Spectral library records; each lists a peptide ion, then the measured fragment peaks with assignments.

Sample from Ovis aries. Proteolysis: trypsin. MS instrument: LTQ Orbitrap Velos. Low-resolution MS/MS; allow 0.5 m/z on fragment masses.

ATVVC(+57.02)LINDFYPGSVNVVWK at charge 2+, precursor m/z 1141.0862
333.28,31 [y2] 404.24,15 432.32,37 [y3]
494.62,14 531.37,19 554.36,26
577.54,13 626.53,17 636.46,12
643.44,22 645.50,85 [y5] 646.61,15 [y5 isotope]
653.51,12 668.55,14 739.65,34 [b7-H2O]
744.53,16 757.28,14 759.53,19
816.52,20 817.63,17 831.53,20
832.52,13 839.62,13 849.01,15
858.40,14 871.60,13 888.75,23 [y8]
920.52,15 925.79,16 942.60,13
956.35,14 961.68,13 968.68,26
984.97,27 985.69,999 [y9] 986.67,318
987.70,12 1002.67,19 1003.51,14
1044.82,13 1062.70,14 1069.42,22
1095.67,13 1097.51,33 1098.74,35
1104.89,19 1105.74,24 1107.66,13
1148.73,39 [y10] 1149.79,29 [y10 isotope] 1150.81,15
1161.56,17 1165.55,19 1172.63,12
1176.71,15 1179.59,24 1183.89,27
1197.77,12 1213.71,13 1216.22,16
1245.17,15 1247.36,12 1251.80,15
1252.89,26 1261.72,38 1268.69,26
1278.10,20 1278.82,167 [b11-H2O or y11-NH3] 1279.78,127
1280.76,22 1295.84,90 [y11] 1296.76,281 [b11]
1297.76,130 [b11 isotope] 1298.80,15 1343.70,29
1352.70,13 1381.02,13 1388.07,12
1393.79,12 1409.23,13 1410.88,78 [y12]
1411.90,46 [y12 isotope] 1416.80,16 1443.71,14
1450.80,20 [b13] 1522.87,14 1525.03,124 [y13]
1526.05,60 [y13 isotope] 1637.11,44 [b15] 1638.08,53 [y14]
1639.07,21 [y14 isotope] 1639.92,15 1777.17,13
1850.17,64 [b17] 1851.15,45 [b17 isotope] 1912.18,13
1931.14,20 1949.17,73 [b18] 1950.12,71 [b18 isotope]
1966.32,14
Certainty: 99%

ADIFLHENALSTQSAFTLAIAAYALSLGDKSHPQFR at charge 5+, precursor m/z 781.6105
387.31,115 447.17,90 486.37,91
492.67,91 498.04,87 506.47,146 [b9++]
547.40,184 [y4] 548.86,175 554.53,98
563.07,239 [b10++] 599.49,88 606.47,95
635.52,100 636.73,102 637.48,87
648.04,101 654.37,151 668.05,105
671.59,122 684.53,207 [y5] 687.36,128
693.18,100 703.20,147 704.23,97
706.69,177 712.43,86 719.24,161
720.37,101 723.62,89 724.45,121
728.73,161 737.22,127 749.29,110
751.60,215 752.72,94 754.49,192 [y6-NH3]
793.56,114 794.40,83 806.28,113
810.15,218 811.12,92 822.46,355 [y23+++]
825.37,98 827.75,124 845.78,212
851.65,116 859.28,126 865.57,301
871.78,146 872.76,98 881.24,572 [y16++]
882.27,194 884.23,109 898.85,247
910.47,133 915.92,396 916.65,142
921.53,130 922.51,125 927.90,358 [y26+++]
937.54,125 938.43,237 940.63,215 [b8]
941.75,171 950.48,156 957.35,86
960.40,115 965.50,82 973.38,316 [y18++]
974.31,141 985.75,128 990.16,91
994.64,89 998.29,94 1011.53,999 [b9]
1012.57,454 [b9 isotope] 1013.50,86 1015.31,86
1028.09,99 1030.13,275 1035.90,115
1045.44,82 1069.22,90 1079.96,101
1081.09,177 1082.40,101 1097.03,97
1108.29,98 [b21++] 1109.23,96 1110.82,101
1124.67,816 [b10] 1125.76,417 [b10 isotope] 1126.74,141
1152.98,95 1153.96,221 1154.96,149
1189.35,125 [y22++] 1193.76,95 1211.70,113 [b11]
1233.60,90
Certainty: 90%

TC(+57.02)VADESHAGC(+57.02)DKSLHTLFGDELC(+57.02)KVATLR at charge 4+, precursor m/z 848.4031
262.06,220 [b2] 270.08,322 277.70,168
324.22,155 341.20,201 381.94,137
386.37,147 404.18,144 454.32,184
460.35,526 [y4] 477.28,152 540.32,140
547.26,400 [b5] 553.31,125 559.38,999 [y5]
560.48,135 [y5 isotope] 566.53,127 583.56,140
611.08,239 619.20,128 633.22,156
648.50,150 661.86,209 671.35,156
672.29,197 682.30,139 683.64,133
687.49,539 [y6] 688.54,305 [y6 isotope] 694.13,124
699.39,230 700.68,170 704.91,225
734.56,145 742.09,149 771.74,202
781.41,297 782.87,134 798.82,143
803.82,195 807.54,279 [b15-H2O++ or y21+++] 811.92,587 [y14++]
812.85,143 813.70,176 816.33,243 [b15++]
817.07,309 865.29,140 872.23,140
878.55,150 880.78,280 [y15++] 885.52,356
888.11,134 896.87,149 897.70,178
900.45,135 [b8] 912.60,135 937.45,206
946.83,158 960.79,147 962.00,180
965.76,134 970.21,161 971.48,327 [b9]
972.30,192 [b9 isotope] 975.04,216 980.77,160 [y17++]
989.48,141 1000.90,174 1005.20,316
1011.35,414 1027.88,278 1029.33,130
1035.61,148 1038.37,273 1041.26,157
1043.77,401 1044.39,386 1071.06,126
1088.31,140 1090.84,155 1096.63,154
1122.78,240 1130.59,185 1151.78,380 [b21++]
1159.07,125 1179.97,139 1186.45,154
1204.52,239 1207.74,154 1211.01,158
1222.92,187 1224.21,355 1261.64,254 [y11]
1272.76,129 [b23++] 1303.56,224 [b12] 1339.80,330
1400.69,207 1409.01,344 1624.10,157
1761.19,143
Certainty: 99%

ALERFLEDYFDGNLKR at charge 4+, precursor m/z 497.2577
143.14,264 157.17,380 [a2 or y1-H2O] 158.13,104
171.16,353 175.13,163 [y1] 185.12,275 [b2]
233.22,93 239.21,126 245.21,82
251.17,77 267.05,61 279.21,80
284.30,141 294.27,171 314.23,125 [b3]
326.05,82 333.25,79 334.33,68
351.84,247 368.23,62 369.34,78
375.93,70 380.47,101 382.54,69
383.28,78 399.21,101 400.45,68
407.98,72 409.54,103 410.82,66
416.41,62 [y3] 419.32,70 425.28,342 [y7++]
430.14,101 431.00,78 433.78,86
436.37,74 439.52,140 440.36,136
450.37,127 452.38,73 [b4-H2O] 453.35,105
456.67,70 457.31,160 460.48,84
462.27,140 463.27,97 469.39,85
470.48,153 [b4] 504.18,63 506.82,66 [y8++]
514.85,68 525.75,70 535.61,62
541.32,93 552.33,101 555.39,152
558.42,231 564.45,554 [y9++] 565.49,123
566.47,67 568.99,66 571.49,72
572.60,93 573.67,61 577.79,112
578.50,104 580.83,180 587.32,111 [y5]
589.35,61 590.59,61 593.61,194
595.66,229 601.52,999 [y14+++] 602.67,428
603.52,205 613.19,70 617.43,189 [b5]
619.70,123 628.35,77 629.02,775 [y10++]
631.66,81 637.26,291 638.26,176
639.50,65 649.71,247 650.56,347
659.15,924 660.03,532 675.58,86
685.53,71 694.49,61 724.45,97
730.58,189 [b6] 746.36,73 790.57,84
800.48,70 844.42,101 845.59,67
859.69,89 [b7]
Certainty: 99%

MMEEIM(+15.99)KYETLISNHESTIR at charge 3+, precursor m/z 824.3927
371.54,61 372.30,85 389.11,78
390.27,139 392.28,62 [b3] 472.33,185 [y8++]
476.31,304 [y4] 477.40,81 [y4 isotope] 503.30,119 [b4-H2O]
504.40,65 521.27,74 [b4] 522.46,81
529.13,71 536.86,85 [b8++] 605.40,439 [y5]
606.35,165 611.06,78 615.55,85
634.44,89 [b5] 635.54,111 636.78,73
651.55,72 667.68,93 668.38,62
671.50,62 688.43,86 690.02,69
699.45,67 709.59,71 717.41,136
741.74,76 742.53,275 [y6] 743.46,177
748.82,99 753.65,69 757.36,63
759.68,67 760.48,77 773.30,64
774.62,72 778.47,63 779.38,95
780.41,124 781.32,181 [b6] 782.15,232 [y13++]
791.68,73 792.68,83 793.61,79
796.82,85 797.85,178 798.55,109
845.36,63 846.08,64 [y14++] 846.74,68
852.58,62 856.50,421 [y7] 857.70,169
869.16,72 879.69,74 885.66,64
887.86,75 909.73,69 911.83,111
912.66,70 913.93,98 919.66,135 [y15++]
925.72,82 926.57,67 928.55,82
943.59,999 [y8] 944.57,585 [y8 isotope] 945.84,113
950.66,84 967.07,134 [y16-H2O++] 968.34,91
992.62,62 998.34,432 [b16++] 999.14,298
1006.49,88 1008.39,72 1011.80,65
1033.14,65 1038.95,68 1040.87,115 [y17++]
1052.89,93 1056.63,395 [y9] 1057.67,205 [y9 isotope]
1071.31,75 1072.52,86 [b8] 1073.69,143
1096.01,71 1097.03,149 1105.36,96 [y18++]
1106.35,116 1169.72,116 [y10] 1170.66,67
1201.73,67 1270.82,74 [y11] 1285.02,79
1563.99,70
Certainty: 85%
Close rivals: MM(+15.99)EEIMKYETLISNHESTIR (prob. 10%)

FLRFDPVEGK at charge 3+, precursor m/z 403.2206
116.08,59 120.01,329 [immonium F] 129.12,80 [y1-H2O]
130.12,58 141.12,46 147.13,44 [y1]
157.17,29 169.18,88 175.08,69
186.10,72 187.11,48 197.15,32
201.46,25 204.10,269 [y2] 205.00,27
217.13,58 228.11,43 232.18,59
233.11,425 [a2] 234.20,45 237.11,412
238.15,70 246.11,182 247.09,29
257.92,38 261.22,192 [b2] 263.30,51
265.18,517 [y5++] 266.23,50 272.19,24
274.17,134 275.14,31 281.11,26
284.17,34 287.21,23 297.17,24
300.12,55 301.34,26 303.29,27
304.42,43 305.25,30 314.34,26
315.17,515 [y3-H2O] 316.19,85 326.11,74
331.29,24 332.29,22 333.17,394 [y3]
334.33,53 340.26,527 [b5++] 342.31,22
353.14,26 357.23,33 359.22,32
365.19,30 367.26,25 368.38,56
370.26,23 375.11,69 414.91,71
417.28,79 [b3] 418.28,153 419.24,428
420.38,76 424.28,115 424.91,104
428.33,35 429.37,29 432.36,241 [y4]
433.35,27 [y4 isotope] 438.55,121 [b7++] 471.48,343
472.49,76 474.45,441 [y8++] 488.80,23
503.08,120 [b8++] 505.34,123 506.39,50
511.29,38 514.58,64 529.34,999 [y5]
530.61,324 531.38,316 532.35,224
533.33,31 548.43,65 553.60,26
564.41,85 [b4] 588.50,29 642.53,37
644.60,29 661.46,89 [b5-H2O] 679.43,324 [b5]
680.40,85 [b5 isotope] 691.61,26 692.64,35
776.57,96 [b6] 777.62,26 [b6 isotope] 857.58,24
876.64,26
Certainty: 99%